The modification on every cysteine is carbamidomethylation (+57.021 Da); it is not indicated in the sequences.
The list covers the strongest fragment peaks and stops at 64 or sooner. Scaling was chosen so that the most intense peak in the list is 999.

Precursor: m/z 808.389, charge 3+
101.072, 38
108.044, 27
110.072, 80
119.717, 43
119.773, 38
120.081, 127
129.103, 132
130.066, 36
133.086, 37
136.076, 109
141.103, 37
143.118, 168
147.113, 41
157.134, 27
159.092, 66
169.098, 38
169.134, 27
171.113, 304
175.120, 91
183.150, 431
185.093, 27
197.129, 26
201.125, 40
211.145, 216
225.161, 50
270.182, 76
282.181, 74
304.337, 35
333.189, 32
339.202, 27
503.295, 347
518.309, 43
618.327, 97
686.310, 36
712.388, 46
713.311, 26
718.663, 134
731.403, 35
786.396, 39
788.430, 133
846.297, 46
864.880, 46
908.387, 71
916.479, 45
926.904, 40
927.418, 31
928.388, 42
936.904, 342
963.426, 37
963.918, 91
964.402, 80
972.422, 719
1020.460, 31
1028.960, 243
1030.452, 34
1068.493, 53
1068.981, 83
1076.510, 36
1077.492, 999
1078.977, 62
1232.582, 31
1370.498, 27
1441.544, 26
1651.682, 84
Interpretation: GLVPLAGSNNESWCQGLDGLASR with a sodium ion in place of a proton (+21.982 Da); the site is not settled
Confidence: 90%
Precursor neutral mass: 2422.145 Da
Annotation:
ion	m/z
y20 2+	1077.492
y18 2+	972.422
internal PL-CO	183.150
y5	503.295
y17 2+	936.904
b2	171.113
y19 2+	1028.960
internal PL	211.145
a2	143.118
y20 3+	718.663
y8	788.430
y6	618.327
y1	175.120
y18-NH3 2+	963.918
y20-NH3 2+	1068.981
b3	270.182
internal PLA	282.181
y16 2+	908.387
W immonium	159.092
y20-H2O 2+	1068.493
y15 2+	864.880
y9	916.479
y17-NH3 2+	928.388
Q immonium	101.072
y18-H2O 2+	963.426
y10	1076.510
y7	731.403
y3	333.189
y19-NH3 2+	1020.460
internal PLAG	339.202
internal VP-CO	169.134
internal VP	197.129

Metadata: The material is from Zea mays. Urea extraction of leaf protein, TCA precipitation, trypsin digestion, high-pH reversed-phase fractionation, anti-malonyllysine antibody enrichment; EASY-nLC 1000 nanoLC with Q Exactive Plus, data-dependent MS/MS. Experimental condition: strain: Qingnong-11; material: young leaves; time: four-leaf stage; setting: greenhouse, 25 °C; extract: anti-malonyllysine antibody enrichment of tryptic peptides. Digestion of the proteins employed trypsin. Precursors were fragmented using HCD; instrument: Q Exactive Plus.